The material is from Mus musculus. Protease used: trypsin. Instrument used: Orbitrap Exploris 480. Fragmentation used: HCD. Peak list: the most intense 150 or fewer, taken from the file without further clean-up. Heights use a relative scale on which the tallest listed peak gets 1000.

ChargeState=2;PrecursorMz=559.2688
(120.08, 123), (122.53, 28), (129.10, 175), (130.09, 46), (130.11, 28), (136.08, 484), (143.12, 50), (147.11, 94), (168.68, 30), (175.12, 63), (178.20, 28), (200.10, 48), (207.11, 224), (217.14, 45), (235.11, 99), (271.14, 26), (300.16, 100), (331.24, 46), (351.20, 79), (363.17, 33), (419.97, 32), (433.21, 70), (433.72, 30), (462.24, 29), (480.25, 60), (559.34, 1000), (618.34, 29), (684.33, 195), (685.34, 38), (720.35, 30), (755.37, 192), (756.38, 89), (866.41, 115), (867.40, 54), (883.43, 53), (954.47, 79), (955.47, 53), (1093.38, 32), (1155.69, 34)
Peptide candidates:
* YAQAGFEGFK [99%]
Precursor mass error: -0.9 ppm
Explained intensity: 58%
Backbone bonds with an ion: 7 of 9
Protein's organism: Mus musculus
Precursor neutral mass: 1116.523 Da
Stretches of unproven order: G5-F6, G8-F9
Assigned peaks:
mz,ion
136.08,Imm-Y
207.11,a(2)
684.33,y(6)
755.37,y(7)
129.10,y(1)-H2O
120.08,Imm-F
866.41,y(8)-NH3
235.11,b(2)
147.11,y(1)
954.47,y(9)
351.20,y(3)
433.21,y(8)-H2O^2
480.25,y(4)
883.43,y(8)
955.47,y(9) iso1
200.10,AQ internal
130.09,y(1)-NH3
685.34,y(6) iso1
363.17,b(3)
433.72,y(8)-H2O^2 iso1
462.24,y(4)-H2O
130.11,y(1)-H2O iso1